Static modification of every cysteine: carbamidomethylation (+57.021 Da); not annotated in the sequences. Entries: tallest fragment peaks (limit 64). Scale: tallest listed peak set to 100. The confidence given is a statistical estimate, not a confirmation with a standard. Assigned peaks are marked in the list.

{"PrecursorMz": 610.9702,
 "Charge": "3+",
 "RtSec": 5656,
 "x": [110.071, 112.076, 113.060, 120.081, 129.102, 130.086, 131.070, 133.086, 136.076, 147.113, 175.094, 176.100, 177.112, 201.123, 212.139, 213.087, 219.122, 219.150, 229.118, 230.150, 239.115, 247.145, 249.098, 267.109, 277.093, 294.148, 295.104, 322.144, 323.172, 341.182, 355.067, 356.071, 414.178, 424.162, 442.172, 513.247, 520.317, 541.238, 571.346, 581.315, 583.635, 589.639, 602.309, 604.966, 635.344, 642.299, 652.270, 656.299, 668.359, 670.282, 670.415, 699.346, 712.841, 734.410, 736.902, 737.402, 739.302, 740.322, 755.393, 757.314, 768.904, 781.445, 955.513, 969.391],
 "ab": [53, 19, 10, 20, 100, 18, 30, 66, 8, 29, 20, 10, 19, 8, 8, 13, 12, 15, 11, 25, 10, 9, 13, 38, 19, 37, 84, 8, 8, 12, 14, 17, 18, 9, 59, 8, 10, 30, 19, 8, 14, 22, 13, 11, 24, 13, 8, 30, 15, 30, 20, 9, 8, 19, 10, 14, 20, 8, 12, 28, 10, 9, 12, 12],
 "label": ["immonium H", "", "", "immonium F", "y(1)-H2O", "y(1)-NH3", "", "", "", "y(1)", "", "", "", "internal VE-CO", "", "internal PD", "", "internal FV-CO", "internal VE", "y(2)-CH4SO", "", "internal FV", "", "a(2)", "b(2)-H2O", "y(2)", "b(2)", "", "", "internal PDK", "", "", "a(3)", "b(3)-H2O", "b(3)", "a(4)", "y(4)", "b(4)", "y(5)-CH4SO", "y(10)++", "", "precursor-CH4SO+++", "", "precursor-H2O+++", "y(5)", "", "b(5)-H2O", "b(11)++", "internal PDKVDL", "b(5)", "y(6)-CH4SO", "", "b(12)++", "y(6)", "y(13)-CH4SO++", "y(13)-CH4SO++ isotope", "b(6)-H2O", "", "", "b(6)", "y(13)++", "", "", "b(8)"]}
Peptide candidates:
- [Formyl]-EHFVESPDKVDLIM[Oxidation]K (fairly high)
Monoisotopic mass: 1829.8870 Da
Error: +1.0 ppm
Intensity explained: 72%
Bond coverage: 12 of 14
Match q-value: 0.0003
Protein: Probable 2-methylcitrate dehydratase (PDH1, Q12428)
Taxon: Saccharomyces cerevisiae
Stretches of unproven order: E1-H2, P7-D8

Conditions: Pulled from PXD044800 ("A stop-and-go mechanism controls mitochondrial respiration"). The sample analysed here came from Saccharomyces cerevisiae. Experimental condition: material: mitochondria. Enzyme: trypsin. MS used: Orbitrap Exploris 480.